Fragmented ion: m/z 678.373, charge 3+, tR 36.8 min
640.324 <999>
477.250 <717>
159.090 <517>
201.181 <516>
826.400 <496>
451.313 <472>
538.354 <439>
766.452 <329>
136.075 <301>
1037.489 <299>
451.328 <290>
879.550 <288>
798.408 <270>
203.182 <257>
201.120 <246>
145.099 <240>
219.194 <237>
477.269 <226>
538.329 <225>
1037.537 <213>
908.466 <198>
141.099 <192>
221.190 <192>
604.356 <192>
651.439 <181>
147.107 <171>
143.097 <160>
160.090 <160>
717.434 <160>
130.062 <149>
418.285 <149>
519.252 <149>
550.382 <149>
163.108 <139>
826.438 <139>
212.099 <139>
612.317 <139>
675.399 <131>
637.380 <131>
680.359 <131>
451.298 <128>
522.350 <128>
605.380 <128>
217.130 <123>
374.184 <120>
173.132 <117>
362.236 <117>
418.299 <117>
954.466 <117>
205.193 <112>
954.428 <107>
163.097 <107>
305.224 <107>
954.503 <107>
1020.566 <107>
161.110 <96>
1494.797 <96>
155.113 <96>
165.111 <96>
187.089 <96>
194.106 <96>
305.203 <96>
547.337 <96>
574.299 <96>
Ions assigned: y1 +K[+304.2054] 451.31 | y2 +S 538.35 | y3 +I 651.44 | y4 +D 766.45 | y5 +I 879.55 | y8(2+) +QTV 604.36 | b1 +[+304.2054]-G 362.24 | b2 +D 477.27 | b3 +Y 640.32 | b4 +W 826.40 | b5 +Q 954.47 | b6-H2O 1037.49 | a4 798.41 | immonium Y 136.08 | immonium W 159.09
Rank 1: [+304.2054]-GDYWQTVIDISK[+304.2054] (0.99)
Bond coverage: 10 of 11
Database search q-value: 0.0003
Protein match: Tyrosine--tRNA ligase (tyrS, A0A097QUX7)
Taxon: Thermococcus eurythermalis
Precursor neutral mass: 2032.097 Da
Residues the ladder does not order: T6-V7

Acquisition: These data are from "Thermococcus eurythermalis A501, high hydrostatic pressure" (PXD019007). The sample derives from Thermococcus eurythermalis. Sample details: strain: A501; material: cells; medium: Thermococcales rich medium; genome: CP008887-CP008888. Proteins were cut into peptides with trypsin. MS used: TripleTOF 5600.